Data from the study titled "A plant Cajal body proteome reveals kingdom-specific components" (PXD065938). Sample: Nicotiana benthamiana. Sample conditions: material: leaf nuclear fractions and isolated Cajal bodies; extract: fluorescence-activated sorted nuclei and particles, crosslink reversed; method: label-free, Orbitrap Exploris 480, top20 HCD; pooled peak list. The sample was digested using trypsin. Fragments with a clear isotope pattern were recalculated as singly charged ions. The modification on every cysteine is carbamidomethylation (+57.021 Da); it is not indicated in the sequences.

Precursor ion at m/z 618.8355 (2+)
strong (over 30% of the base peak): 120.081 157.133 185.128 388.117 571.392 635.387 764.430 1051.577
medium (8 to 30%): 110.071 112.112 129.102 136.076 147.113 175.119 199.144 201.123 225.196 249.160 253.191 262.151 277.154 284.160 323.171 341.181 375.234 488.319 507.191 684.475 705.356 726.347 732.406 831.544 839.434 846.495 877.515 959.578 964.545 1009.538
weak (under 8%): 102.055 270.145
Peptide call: EEM[Oxidation]FIGLLLR, fairly high
PTMs: oxidation on M3
Share of listed intensity explained: 26%
Bonds covered: 4 of 9
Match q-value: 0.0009
Order not shown by the fragments: E1-M3, G6-L9
Identified fragments: {"a1": 102.06, "imm. F": 120.08, "y1": 175.12, "b3-H2O": 388.12, "y5": 571.39, "y6": 684.48, "y7": 831.54}